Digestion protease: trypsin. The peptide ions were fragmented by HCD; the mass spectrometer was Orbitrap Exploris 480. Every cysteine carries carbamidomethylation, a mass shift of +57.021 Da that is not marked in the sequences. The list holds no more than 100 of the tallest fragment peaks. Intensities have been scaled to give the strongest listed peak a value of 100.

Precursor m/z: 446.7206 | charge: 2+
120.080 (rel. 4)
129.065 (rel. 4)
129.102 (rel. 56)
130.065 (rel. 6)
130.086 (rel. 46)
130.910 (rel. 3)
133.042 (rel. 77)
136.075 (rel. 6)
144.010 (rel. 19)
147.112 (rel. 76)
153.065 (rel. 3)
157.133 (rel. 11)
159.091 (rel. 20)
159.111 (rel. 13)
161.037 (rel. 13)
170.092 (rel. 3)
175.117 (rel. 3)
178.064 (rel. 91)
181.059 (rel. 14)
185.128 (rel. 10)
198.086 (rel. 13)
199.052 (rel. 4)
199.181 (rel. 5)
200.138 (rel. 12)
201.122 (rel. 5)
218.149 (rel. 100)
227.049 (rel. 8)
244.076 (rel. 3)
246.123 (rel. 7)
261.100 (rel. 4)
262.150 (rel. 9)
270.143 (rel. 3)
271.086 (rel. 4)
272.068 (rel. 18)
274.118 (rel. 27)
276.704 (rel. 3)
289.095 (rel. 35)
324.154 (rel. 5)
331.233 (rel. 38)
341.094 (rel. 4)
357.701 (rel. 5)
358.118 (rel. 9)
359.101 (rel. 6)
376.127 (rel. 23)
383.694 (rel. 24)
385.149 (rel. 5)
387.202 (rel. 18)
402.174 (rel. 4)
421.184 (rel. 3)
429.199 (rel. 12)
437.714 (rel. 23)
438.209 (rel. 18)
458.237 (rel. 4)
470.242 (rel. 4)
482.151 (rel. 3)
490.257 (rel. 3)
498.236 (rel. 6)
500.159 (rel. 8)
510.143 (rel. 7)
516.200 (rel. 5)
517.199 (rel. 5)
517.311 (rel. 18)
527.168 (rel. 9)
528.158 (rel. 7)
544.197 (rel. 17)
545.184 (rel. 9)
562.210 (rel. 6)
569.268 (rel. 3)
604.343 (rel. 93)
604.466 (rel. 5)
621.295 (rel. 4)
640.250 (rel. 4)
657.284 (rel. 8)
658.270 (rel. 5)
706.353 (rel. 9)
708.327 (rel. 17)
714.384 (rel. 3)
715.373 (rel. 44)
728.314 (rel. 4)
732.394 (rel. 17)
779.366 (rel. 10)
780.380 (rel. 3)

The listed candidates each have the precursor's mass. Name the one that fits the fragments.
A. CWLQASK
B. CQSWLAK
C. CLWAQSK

B (CQSWLAK). Match counts for b and y ions: 2 for A, 9 for B and 3 for C.

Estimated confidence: high
Interpreted peaks: {"147.112": "y1", "218.149": "y2", "331.233": "y3", "517.311": "y4", "604.343": "y5", "732.394": "y6", "289.095": "b2", "376.127": "b3", "562.210": "b4", "129.102": "y1-H2O", "130.086": "y1-NH3", "200.138": "y2-H2O", "201.122": "y2-NH3", "714.384": "y6-H2O", "715.373": "y6-NH3", "357.701": "y6-H2O++", "271.086": "b2-H2O", "272.068": "b2-NH3", "358.118": "b3-H2O", "359.101": "b3-NH3", "544.197": "b4-H2O", "545.184": "b4-NH3", "657.284": "b5-H2O", "728.314": "b6-H2O", "133.042": "a1", "261.100": "a2", "437.714": "precursor-H2O++", "438.209": "precursor-NH3++", "157.133": "internal LA-CO", "185.128": "internal LA", "246.123": "internal SW-CO", "274.118": "internal SW", "387.202": "internal SWL", "402.174": "internal QSW", "458.237": "internal SWLA", "159.091": "W immonium"}